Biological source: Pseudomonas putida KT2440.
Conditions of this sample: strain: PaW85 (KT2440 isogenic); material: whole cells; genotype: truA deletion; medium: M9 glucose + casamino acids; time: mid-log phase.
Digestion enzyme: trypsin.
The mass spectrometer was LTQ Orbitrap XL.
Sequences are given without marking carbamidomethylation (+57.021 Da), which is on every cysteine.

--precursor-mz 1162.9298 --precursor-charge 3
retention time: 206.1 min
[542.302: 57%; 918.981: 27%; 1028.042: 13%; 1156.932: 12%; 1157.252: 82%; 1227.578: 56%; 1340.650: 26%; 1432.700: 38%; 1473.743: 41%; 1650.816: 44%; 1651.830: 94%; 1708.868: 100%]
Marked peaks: 542.302 y6, 1227.578 y12, 1340.650 y13 +I, 1651.830 y16 +PTL, 1708.868 y17 +G, 918.981 y18++ +K, 1028.042 y20++ +AF, 1432.700 b13, 1650.816 b15 +AF, 1156.932 parent-H2O+++, 1157.252 parent-NH3+++
Best match: RAVEGTEFSILNDAFKGPTLIAFSNEHPGAAAR
Posterior probability: 0.60
Not ruled out: anything else (0.40)
Observed mass: 3485.768 Da